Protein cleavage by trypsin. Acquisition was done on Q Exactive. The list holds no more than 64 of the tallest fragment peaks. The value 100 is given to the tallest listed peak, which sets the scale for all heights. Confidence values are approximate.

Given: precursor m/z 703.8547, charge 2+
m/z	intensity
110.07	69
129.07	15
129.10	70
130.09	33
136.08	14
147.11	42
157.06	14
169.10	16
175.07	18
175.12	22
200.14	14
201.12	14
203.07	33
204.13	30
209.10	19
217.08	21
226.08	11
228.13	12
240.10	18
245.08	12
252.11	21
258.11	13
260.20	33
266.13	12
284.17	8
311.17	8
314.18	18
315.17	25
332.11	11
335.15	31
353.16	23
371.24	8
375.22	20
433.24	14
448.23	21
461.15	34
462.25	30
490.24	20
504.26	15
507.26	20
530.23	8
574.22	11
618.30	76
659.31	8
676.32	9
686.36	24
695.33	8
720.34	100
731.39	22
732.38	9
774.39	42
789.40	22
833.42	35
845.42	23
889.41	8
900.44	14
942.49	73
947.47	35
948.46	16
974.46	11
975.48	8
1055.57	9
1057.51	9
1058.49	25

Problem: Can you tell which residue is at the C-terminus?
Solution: It is lysine (K).

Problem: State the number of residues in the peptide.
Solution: 12 amino acid residues.

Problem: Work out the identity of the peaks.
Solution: 147.11 = y_1 +K; 204.13 = y_2 +G; 433.24 = y_4 +TQ; 676.32 = y_6 +NE; 789.40 = y_7 +L; 490.24 = b_4; 618.30 = b_5 +Q; 731.39 = b_6 +L; 845.42 = b_7 +N; 974.46 = b_8 +E; 129.10 = y_1-18; 130.09 = y_1-17; 315.17 = y_3-17; 900.44 = y_8-17; 1057.51 = b_9-18; 1058.49 = b_9-17; 462.25 = a_4; 695.33 = p-17^2+; 507.26 = int. LQHQ; 110.07 = immonium H

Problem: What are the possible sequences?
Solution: [-17.0265]-QLQHQLNETQGK
Confidence: confident, 99%

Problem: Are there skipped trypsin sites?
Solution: Missed sites: 0.

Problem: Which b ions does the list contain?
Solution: b4, b5, b6, b7 and b8.